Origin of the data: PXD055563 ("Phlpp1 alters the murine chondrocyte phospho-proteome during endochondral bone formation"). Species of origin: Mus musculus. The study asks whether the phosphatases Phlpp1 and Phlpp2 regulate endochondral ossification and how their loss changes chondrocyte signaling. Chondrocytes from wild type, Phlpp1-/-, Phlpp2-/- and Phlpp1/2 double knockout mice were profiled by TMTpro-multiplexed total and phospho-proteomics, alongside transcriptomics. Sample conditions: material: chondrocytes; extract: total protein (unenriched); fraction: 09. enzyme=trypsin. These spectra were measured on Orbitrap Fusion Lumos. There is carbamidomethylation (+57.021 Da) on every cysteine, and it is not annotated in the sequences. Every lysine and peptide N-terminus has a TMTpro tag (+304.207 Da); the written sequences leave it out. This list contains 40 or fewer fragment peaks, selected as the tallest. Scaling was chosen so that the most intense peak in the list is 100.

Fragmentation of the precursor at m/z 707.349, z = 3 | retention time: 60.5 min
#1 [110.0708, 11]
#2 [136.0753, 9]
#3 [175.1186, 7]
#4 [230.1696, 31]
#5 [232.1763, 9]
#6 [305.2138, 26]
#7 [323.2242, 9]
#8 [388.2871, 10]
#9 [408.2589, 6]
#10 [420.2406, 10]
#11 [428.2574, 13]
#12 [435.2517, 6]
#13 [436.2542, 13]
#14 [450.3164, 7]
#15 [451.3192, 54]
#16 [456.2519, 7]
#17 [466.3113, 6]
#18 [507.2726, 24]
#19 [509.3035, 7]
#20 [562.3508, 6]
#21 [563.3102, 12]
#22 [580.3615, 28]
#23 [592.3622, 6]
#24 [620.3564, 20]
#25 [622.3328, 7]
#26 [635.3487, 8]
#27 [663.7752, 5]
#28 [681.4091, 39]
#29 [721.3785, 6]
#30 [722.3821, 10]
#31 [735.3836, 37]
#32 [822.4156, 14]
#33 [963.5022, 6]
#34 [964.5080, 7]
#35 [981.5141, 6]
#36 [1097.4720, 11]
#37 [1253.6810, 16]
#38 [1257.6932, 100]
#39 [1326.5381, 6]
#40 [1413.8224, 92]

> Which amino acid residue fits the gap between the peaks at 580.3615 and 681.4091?
A residue mass of 101.0477, that of threonine (T), matches the observed gap of 101.0476.

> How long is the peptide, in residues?
Residue count: 13.

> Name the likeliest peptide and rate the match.
DSIDSCDNDITEK
Probability correct: 99%

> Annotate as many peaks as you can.
y1	451.3192
y2	580.3615
y3	681.4091
b1	420.2406
b2	507.2726
b3	620.3564
b4	735.3836
b5	822.4156
b7	1097.4720
b9	1326.5381
y2-18	562.3508
a3	592.3622
intact tag	305.2138

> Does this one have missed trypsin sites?
There are none.

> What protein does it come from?
Rab11 family-interacting protein 4 (Rab11fip4, Q8BQP8), residues 330 to 342.

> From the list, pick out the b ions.
b1, b2, b3, b4, b5, b7 and b9.

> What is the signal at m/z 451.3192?
The peak at m/z 451.3192 is assigned to y1, which represents the last residue (K), charge 1+.